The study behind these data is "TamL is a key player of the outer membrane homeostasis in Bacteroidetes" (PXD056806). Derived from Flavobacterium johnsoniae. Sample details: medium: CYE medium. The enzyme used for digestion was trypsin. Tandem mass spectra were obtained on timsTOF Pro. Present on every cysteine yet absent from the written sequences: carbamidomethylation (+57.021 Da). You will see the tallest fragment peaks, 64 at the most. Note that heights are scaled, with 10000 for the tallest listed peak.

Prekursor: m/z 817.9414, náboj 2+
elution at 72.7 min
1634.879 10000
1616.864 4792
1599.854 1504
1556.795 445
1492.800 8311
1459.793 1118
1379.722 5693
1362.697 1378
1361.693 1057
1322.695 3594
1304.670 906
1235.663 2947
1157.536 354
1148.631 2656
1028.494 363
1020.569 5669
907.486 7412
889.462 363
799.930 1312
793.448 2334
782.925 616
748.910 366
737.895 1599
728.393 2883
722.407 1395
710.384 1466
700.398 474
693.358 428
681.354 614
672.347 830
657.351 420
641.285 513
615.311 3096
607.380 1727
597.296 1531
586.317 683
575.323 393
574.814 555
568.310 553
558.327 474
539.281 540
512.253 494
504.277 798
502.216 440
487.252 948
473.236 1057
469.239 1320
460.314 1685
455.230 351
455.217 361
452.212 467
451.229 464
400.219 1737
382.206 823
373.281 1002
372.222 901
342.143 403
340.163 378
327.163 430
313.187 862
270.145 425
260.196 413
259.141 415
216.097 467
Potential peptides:
1) AALGSSQLNADFSLIK (confidence 0.99)
PTMs: none
Precursor error: +0.4 ppm
Matched intensity: 78%
Backbone bonds with an ion: 13 of 15
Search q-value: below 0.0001
Precursor neutral mass: 1633.868 Da
Ion assignments:
216.097  int. SQ
260.196  y2
313.187  b4
372.222  a5
373.281  y3
382.206  b5-18
400.219  b5
460.314  y4
469.239  b6-18
487.252  b6
574.814  y10^2+
597.296  b7-18
607.380  y5
615.311  b7
681.354  y13-18^2+
700.398  a8
710.384  b8-18
722.407  y6
728.393  b8
737.895  y14-18^2+
793.448  y7
907.486  y8
1020.569  y9
1028.494  b11
1148.631  y10
1235.663  y11
1304.670  y12-18
1322.695  y12
1361.693  y13-18
1362.697  y13-17
1379.722  y13
1492.800  y14
1634.879  p